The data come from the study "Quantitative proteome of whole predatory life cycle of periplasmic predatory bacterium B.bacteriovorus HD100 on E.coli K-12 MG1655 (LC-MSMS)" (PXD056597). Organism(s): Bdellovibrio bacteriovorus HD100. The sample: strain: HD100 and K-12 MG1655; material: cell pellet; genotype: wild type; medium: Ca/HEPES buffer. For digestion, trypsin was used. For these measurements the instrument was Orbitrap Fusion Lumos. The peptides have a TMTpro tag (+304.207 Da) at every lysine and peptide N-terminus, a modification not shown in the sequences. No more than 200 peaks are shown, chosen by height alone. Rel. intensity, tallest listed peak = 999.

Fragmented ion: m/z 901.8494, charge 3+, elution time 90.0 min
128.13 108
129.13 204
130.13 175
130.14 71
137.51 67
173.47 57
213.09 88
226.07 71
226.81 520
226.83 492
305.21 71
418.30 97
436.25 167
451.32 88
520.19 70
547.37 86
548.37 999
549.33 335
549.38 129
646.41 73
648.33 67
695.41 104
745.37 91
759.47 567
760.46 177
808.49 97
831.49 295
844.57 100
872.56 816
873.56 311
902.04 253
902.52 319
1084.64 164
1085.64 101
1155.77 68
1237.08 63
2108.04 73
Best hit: MLPLIPDPSLQSGEILM(+15.99)PK (99%)
Monoisotopic mass: 2702.5248 Da | Error: +0.6 ppm | Share of listed intensity explained: 54% | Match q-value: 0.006 | Neutral mass: 2702.526 Da | Order taken from the database: L2-L4, P6-D7, P8-I15
What each peak is: 128.13 -> reporter ion, 129.13 -> reporter ion, 130.13 -> reporter ion, 130.14 -> reporter ion, 213.09 -> internal PD, 305.21 -> tag ion, 436.25 -> b1, 451.32 -> y1, 548.37 -> y2, 695.41 -> y3, 759.47 -> b4, 808.49 -> y4, 872.56 -> b5, 873.56 -> b5 iso1, 1084.64 -> b7, 1085.64 -> b7 iso1